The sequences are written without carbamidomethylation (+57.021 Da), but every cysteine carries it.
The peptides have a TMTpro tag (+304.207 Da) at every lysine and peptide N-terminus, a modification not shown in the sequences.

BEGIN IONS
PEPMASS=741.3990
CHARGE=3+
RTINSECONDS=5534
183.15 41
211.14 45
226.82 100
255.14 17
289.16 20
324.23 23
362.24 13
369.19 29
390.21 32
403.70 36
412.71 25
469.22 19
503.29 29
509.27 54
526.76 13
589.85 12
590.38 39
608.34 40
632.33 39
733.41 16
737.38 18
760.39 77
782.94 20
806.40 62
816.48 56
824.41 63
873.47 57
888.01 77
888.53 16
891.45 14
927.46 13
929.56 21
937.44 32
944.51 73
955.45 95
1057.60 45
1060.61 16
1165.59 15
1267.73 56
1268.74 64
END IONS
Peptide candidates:
1. GM(+15.99)VESMPLLALQELTGGR (very strong)
Calculated mass: 2221.1771 Da
Bond coverage: 14 of 17
Protein: Electron transfer flavoprotein-ubiquinone oxidoreductase (etf-QO, Q6MPB3)
Protein positions: 415-432
Species: Bdellovibrio bacteriovorus
Assignments: 183.15 is int(PL-CO); 211.14 is int(PL); 289.16 is y3; 324.23 is int(PLL); 362.24 is b1; 390.21 is y4; 503.29 is y5; 509.27 is b2; 608.34 is b3; 632.33 is y6; 737.38 is b4; 760.39 is y7; 806.40 is b5-H2O; 824.41 is b5; 873.47 is y8; 891.45 is b6-CH4SO; 927.46 is a6; 937.44 is b6-H2O; 944.51 is y9; 955.45 is b6; 1057.60 is y10; 1165.59 is b8; 1267.73 is y12; 1268.74 is y12 13C

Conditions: The sample analysed here came from Bdellovibrio bacteriovorus HD100. Sample conditions: strain: HD100 and K-12 MG1655; material: cell pellet; genotype: wild type; medium: Ca/HEPES buffer. Digestion protease: trypsin. Data acquired on Orbitrap Fusion Lumos.